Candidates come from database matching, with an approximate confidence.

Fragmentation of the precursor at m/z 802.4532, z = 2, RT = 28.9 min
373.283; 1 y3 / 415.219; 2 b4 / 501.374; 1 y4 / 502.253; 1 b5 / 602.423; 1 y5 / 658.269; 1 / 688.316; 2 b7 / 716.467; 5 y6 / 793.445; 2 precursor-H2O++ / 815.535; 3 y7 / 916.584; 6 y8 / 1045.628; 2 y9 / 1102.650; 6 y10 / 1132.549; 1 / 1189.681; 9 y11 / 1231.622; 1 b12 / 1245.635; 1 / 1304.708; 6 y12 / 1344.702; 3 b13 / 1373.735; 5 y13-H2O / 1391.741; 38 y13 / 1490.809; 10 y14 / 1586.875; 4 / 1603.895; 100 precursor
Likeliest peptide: IVSDSGETVNTKILK
How sure: 99%
Chemical formula: C69H122N18O25 | Monoisotopic mass: 1602.8829 Da | Precursor error: +5.6 ppm | Matched intensity: 96% | Backbone bonds with an ion: 13 of 14 | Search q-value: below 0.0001 | Neutral mass: 1602.892 Da

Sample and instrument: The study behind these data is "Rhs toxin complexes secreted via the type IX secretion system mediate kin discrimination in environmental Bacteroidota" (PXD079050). The sample is from Chryseobacterium nematophagum. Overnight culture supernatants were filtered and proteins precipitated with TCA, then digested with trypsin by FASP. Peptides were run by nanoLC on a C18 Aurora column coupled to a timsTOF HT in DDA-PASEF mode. Conditions of this sample: material: culture supernatant (secreted proteins); genotype: wild type; time: overnight culture; extract: TCA precipitation. Digestion: trypsin. Acquisition instrument: timsTOF HT.